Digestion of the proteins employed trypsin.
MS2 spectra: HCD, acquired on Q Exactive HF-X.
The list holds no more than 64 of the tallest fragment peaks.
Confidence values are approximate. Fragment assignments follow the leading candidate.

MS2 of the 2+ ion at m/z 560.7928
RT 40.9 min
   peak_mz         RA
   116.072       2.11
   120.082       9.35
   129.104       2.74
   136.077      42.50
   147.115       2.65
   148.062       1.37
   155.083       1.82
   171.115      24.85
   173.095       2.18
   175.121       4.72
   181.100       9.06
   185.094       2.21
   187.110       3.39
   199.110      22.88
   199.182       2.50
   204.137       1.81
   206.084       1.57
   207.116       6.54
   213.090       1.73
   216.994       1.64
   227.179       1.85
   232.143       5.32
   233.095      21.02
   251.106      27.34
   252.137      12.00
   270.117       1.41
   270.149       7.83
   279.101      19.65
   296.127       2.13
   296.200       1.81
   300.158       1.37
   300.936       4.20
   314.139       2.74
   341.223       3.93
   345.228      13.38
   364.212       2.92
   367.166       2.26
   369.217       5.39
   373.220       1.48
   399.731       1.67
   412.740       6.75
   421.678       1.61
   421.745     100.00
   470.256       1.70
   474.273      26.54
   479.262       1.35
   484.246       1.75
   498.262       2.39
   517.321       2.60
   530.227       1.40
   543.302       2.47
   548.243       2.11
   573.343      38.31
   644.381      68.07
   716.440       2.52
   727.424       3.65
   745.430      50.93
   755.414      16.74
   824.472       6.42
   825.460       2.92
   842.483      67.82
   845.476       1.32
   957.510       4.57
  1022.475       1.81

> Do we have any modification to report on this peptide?
No, none to report.

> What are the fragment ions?
175.121  y(1)
232.143  y(2)
345.228  y(3)
474.273  y(4)
573.343  y(5)
644.381  y(6)
745.430  y(7)
373.220  y(7)++
842.483  y(8)
421.745  y(8)++
957.510  y(9)
479.262  y(9)++
279.101  b(2)
548.243  b(5)
727.424  y(7)-H2O
364.212  y(7)-H2O++
824.472  y(8)-H2O
825.460  y(8)-NH3
412.740  y(8)-H2O++
470.256  y(9)-H2O++
530.227  b(5)-H2O
251.106  a(2)
155.083  internal-TA-H2O
171.115  internal-AV
173.095  internal-TA
181.100  internal-PT-H2O
185.094  internal-DP-CO
199.110  internal-PT
213.090  internal-DP
252.137  internal-PTA-H2O
270.149  internal-PTA
296.127  internal-DPT-H2O
300.158  internal-AVE
314.139  internal-DPT
369.217  internal-PTAV
498.262  internal-PTAVE
136.077  immonium Y

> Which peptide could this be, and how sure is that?
YDPTAVELGR, 99%

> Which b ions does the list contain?
b2 and b5.